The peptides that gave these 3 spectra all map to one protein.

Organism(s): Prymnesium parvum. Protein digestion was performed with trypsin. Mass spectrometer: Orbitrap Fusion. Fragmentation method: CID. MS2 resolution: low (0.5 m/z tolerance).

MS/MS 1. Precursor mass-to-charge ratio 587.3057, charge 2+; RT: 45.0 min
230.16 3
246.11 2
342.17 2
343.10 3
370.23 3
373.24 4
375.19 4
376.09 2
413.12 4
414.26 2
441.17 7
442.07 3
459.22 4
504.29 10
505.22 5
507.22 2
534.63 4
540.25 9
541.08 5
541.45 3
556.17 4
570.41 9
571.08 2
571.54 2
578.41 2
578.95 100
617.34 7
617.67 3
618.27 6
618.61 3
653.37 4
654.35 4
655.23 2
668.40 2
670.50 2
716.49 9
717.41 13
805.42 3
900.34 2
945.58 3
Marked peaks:
y(2)+ +AR 246.11
y(3)+ +E 375.19
y(4)+ +E 504.29
y(5)+ +I 617.34
y(6)+ +V 716.49
b(2)+ +QT 230.16
b(6)+ 670.50
b(3)-NH3+ 342.17
b(4)-NH3+ 441.17
b(5)-NH3+ 540.25
b(6)-NH3+ 653.37
precursor-H2O++ 578.41
Interpretation: QTEVVIEEAR, 99%

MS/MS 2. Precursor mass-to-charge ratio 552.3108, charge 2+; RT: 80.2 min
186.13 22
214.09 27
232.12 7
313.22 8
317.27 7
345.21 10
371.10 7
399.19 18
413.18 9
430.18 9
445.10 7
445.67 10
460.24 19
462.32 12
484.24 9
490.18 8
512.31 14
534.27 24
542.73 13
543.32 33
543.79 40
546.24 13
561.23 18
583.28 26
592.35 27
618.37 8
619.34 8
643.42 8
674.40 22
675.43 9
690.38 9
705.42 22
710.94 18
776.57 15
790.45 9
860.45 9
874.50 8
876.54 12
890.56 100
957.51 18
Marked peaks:
y(3)+ +GIK 317.27
y(4)+ +Q 445.10
y(5)+ +F 592.35
y(6)+ +I 705.42
y(7)+ +A 776.57
y(8)+ +N 890.56
y(8)++ 445.67
b(2)+ +NV 214.09
b(4)+ +NA 399.19
b(5)+ +I 512.31
b(9)+ 957.51
a(2)+ 186.13
a(4)+ 371.10
precursor-H2O++ 543.79
Interpretation: NVNAIFQGIK, 99%

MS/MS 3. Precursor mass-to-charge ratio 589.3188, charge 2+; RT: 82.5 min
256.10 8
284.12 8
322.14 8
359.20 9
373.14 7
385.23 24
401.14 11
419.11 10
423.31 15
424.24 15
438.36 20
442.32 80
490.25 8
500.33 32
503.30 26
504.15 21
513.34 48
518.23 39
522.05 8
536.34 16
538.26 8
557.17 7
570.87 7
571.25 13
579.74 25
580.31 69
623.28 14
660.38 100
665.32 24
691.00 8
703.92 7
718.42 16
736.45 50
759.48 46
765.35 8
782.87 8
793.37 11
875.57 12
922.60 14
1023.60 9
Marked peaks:
y(3)+ +PLR 385.23
y(4)+ +G 442.32
y(5)+ +A 513.34
y(6)+ +F 660.38
y(7)+ +V 759.48
y(8)+ +Y 922.60
y(9)+ +T 1023.60
b(3)+ +GPT 256.10
b(4)+ +Y 419.11
b(5)+ +V 518.23
b(6)+ +F 665.32
b(7)+ +A 736.45
b(8)+ +G 793.37
y(9)-H2O++ 503.30
b(4)-H2O+ 401.14
b(5)-H2O+ 500.33
b(7)-H2O+ 718.42
a(5)+ 490.25
a(8)+ 765.35
precursor-H2O++ 580.31
Interpretation: GPTYVFAGPLR, 99%

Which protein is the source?
IPT/TIG domain-containing protein (AB1Y20_017818, A0AB34JN64).